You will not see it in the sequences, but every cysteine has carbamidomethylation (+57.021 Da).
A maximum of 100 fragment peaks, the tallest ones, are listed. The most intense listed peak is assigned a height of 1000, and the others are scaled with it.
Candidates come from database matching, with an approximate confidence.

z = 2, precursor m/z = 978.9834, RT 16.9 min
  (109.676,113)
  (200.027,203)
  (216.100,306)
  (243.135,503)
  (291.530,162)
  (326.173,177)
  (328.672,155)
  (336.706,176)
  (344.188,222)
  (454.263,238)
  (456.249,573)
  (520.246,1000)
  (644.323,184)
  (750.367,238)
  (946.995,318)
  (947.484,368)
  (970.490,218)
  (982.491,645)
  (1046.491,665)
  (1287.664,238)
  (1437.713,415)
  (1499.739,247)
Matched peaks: 216.100 = internal TN, 243.135 = b2, 326.173 = b3-H2O, 344.188 = b3, 456.249 = b8^2, 520.246 = y4, 644.323 = y11^2, 750.367 = y13^2, 982.491 = y9-CH4SO, 1046.491 = y9, 1287.664 = y11, 1437.713 = b13, 1499.739 = y13
Candidate: LETNPDIKPSNVEPM[Oxidation]EK (0.90)
PTMs: oxidation on M15
Error: +0.6 ppm
Matched intensity: 73%
Bonds covered: 6 of 16
Organism: Homo sapiens
Order taken from the database: L1-E2, P5-D6, I7-K8, P9-E13, P14-K17

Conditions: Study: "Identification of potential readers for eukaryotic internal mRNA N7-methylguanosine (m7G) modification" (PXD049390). Species of origin: Homo sapiens. Recorded for this sample: strain: HepG2; material: cell lysate; extract: biotinylated RNA probe streptavidin pull-down; fraction: gel band 04. The peptides come from proteins digested with trypsin. Acquired on Orbitrap Fusion Lumos.